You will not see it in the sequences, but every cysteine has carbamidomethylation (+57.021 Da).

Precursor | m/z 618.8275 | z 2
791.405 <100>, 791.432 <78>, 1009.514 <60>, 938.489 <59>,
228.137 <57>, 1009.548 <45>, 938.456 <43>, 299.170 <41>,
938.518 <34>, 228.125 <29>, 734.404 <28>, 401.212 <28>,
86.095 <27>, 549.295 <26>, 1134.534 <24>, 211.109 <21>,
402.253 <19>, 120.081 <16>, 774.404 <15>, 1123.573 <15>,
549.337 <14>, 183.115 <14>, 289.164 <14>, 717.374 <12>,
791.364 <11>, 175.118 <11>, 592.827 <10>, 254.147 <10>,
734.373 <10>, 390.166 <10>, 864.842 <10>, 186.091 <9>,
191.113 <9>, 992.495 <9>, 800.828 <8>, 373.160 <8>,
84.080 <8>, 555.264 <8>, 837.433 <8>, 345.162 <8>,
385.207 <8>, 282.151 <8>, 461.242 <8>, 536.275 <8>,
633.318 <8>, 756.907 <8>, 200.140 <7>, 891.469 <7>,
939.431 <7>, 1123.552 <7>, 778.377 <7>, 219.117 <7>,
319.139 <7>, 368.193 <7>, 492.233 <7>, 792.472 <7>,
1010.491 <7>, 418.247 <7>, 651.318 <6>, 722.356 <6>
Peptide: LNAFGNAFLNR [firm]
PTMs: none | Formula: C56H85N17O15 | Calculated monoisotopic mass: 1235.6411 Da | Error: -0.5 ppm | Matched intensity: 48% | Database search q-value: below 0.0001 | Stretches of unproven order: N6-F8
Assigned peaks:
- y1, 175.118
- y2, 289.164
- y3, 402.253
- y6, 734.404
- y7, 791.405
- y8, 938.489
- y9, 1009.514
- y10, 1123.573
- b2, 228.137
- b3, 299.170
- y6-NH3, 717.374
- y7-NH3, 774.404
- y8-NH3^2+, 461.242
- y9-NH3, 992.495
- b2-NH3, 211.109
- b3-NH3, 282.151
- a2, 200.140
- Imm-L/I, 86.095
- Imm-F, 120.081

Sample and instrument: The origin of the sample is Homo sapiens. Proteolysis: trypsin. The spectra were recorded on TripleTOF 5600.